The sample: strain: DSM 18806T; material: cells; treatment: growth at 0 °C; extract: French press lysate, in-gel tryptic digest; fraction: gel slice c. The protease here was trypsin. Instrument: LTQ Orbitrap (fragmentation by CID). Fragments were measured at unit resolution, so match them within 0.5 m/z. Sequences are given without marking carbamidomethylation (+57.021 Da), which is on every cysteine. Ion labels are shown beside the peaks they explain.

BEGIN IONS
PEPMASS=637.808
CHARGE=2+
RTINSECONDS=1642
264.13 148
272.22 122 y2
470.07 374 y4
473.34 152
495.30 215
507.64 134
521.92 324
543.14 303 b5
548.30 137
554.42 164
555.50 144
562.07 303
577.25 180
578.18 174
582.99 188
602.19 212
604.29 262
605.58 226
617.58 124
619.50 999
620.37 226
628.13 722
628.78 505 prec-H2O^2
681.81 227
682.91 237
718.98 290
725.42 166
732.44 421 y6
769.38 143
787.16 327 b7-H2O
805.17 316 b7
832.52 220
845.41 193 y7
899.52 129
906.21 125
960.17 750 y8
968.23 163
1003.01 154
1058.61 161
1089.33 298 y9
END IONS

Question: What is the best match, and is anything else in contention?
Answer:
1. NAEDIDFPTPR (0.99)

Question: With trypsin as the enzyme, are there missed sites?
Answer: The peptide contains none.

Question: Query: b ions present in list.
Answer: b5 and b7.